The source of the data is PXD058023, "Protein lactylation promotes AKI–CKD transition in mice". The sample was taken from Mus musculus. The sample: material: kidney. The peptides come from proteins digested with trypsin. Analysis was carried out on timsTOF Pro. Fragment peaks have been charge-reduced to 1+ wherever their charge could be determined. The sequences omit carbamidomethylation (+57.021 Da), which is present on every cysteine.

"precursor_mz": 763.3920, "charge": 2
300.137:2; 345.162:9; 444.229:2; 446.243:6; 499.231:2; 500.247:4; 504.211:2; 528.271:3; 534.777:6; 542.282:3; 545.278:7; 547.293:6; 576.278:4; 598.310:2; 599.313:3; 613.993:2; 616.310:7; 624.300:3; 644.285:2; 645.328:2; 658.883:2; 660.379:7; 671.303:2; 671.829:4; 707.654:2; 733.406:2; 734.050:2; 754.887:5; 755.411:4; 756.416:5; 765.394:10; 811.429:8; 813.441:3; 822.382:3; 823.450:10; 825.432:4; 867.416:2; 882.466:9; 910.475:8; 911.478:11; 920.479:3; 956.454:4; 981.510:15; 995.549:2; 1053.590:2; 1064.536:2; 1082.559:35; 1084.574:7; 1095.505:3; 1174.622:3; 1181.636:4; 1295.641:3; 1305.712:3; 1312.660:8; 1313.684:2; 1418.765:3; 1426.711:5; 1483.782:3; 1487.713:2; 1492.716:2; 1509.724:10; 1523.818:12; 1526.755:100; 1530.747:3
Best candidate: VNMVTASYITPAMK (99%)
Modified residues: none
Theoretical neutral mass: 1524.7680 Da
Mass error: +0.9 ppm
Intensity explained: 35%
Bonds covered: 10 of 13
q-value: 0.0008
Measured neutral mass: 1524.769 Da
Assigned peaks: 446.243 -> y4, 547.293 -> y5, 660.379 -> y6, 823.450 -> y7, 910.475 -> y8, 981.510 -> y9, 1082.559 -> y10, 1181.636 -> y11, 1312.660 -> y12, 1426.711 -> y13, 345.162 -> b3, 444.229 -> b4, 545.278 -> b5, 616.310 -> b6, 1064.536 -> y10-18, 1295.641 -> y12-17, 598.310 -> b6-18, 754.887 -> precursor-17^2+, 300.137 -> internal-PAM